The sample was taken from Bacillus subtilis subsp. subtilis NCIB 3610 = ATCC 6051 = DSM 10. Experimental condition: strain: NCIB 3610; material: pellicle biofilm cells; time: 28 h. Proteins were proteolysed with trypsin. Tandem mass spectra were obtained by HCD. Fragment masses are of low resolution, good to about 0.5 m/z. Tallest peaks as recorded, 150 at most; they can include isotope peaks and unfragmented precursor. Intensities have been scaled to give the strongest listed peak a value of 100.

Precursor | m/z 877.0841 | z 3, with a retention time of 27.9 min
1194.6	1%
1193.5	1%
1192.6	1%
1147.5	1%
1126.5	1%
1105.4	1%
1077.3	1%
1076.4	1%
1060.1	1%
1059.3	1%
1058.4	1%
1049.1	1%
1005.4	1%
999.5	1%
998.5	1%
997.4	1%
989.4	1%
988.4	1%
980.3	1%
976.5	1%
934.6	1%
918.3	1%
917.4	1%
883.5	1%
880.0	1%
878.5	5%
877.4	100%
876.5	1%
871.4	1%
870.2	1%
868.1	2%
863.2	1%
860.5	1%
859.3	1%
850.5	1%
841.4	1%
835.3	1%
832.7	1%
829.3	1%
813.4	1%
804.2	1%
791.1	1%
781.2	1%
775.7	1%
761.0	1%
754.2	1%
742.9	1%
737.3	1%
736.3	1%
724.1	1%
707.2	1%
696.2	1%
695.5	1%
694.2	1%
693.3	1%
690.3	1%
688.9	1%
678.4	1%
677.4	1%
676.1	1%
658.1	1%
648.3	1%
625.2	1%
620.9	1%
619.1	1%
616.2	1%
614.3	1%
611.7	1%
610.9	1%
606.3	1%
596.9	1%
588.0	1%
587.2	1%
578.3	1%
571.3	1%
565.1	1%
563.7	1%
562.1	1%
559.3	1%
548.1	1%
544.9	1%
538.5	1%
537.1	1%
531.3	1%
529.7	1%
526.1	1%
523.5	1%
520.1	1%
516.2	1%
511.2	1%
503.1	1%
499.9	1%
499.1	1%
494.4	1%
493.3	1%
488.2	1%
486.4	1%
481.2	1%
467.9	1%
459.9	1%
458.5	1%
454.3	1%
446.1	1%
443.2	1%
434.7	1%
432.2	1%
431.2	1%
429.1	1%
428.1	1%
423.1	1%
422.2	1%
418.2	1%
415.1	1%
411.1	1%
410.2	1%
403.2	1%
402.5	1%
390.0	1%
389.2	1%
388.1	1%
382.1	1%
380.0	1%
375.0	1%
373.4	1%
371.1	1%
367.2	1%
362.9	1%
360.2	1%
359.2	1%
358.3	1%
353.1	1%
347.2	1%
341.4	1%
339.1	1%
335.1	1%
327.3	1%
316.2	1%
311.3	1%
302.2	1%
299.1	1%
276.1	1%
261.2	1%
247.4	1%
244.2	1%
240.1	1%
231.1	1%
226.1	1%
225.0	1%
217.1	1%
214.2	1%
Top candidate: QLEGHQQLAAYYTEESGHASANPK
Probability: 99%
Modifications: none | Precursor error: +3.8 ppm | Intensity explained: 6% | Backbone bonds with an ion: 14 of 23 | Protein match: Polyketide synthase PksN (pksN, O31782) | Organism: Bacillus subtilis | Neutral mass: 2628.230 Da
Fragment matches: 868.1 y9+, 244.2 y2+, 871.4 parent-H2O+++, 614.3 y12++, 587.2 y6+, 693.3 b6+, 997.4 y10+, 781.2 y8+, 516.2 y5+, 1126.5 y11+, 1076.4 b10+, 428.1 b4+, 998.5 y10+ iso1, 565.1 b5+, 1077.3 b10+ iso1, 694.2 b6+ iso1, 371.1 b3+, 1005.4 b9+